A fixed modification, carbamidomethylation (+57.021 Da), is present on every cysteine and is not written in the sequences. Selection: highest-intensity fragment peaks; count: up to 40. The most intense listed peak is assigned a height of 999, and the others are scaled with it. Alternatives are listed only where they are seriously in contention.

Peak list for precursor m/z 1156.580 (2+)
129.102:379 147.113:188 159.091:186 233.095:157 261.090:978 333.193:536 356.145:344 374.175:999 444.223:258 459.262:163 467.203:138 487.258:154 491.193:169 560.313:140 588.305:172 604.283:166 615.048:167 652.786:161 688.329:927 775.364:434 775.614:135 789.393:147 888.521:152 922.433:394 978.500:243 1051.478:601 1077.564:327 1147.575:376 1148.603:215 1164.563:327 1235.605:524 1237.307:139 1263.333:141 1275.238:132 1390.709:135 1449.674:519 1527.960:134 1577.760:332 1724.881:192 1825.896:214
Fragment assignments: y1 at 147.11; y2 at 333.19; y5 at 688.33; y6 at 775.36; y7 at 922.43; y8 at 1051.48; y9 at 1164.56; y10 at 1235.61; y12 at 1449.67; y13^2 at 789.39; y15 at 1825.90; b2 at 261.09; b3 at 374.18; b4 at 487.26; b5 at 588.31; b8 at 978.50; b9 at 1077.56; b10 at 1148.60; b12 at 1390.71; y1-H2O at 129.10; y3-H2O at 444.22; a2 at 233.10; a4 at 459.26; a5 at 560.31; parent-H2O^2 at 1147.58; int PEE at 356.15; Imm-W at 159.09
Candidates, best first:
1. MELLTFKDVAIEFSPEEWK (very strong, 99%)
Formula: C108H162N22O32S
Calculated mass: 2311.1446 Da
Intensity explained: 82%
Bonds covered: 15 of 18

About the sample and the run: The sample: run type: standard. The experiment used HCD for fragmentation. These are synthetic peptides, not a digest.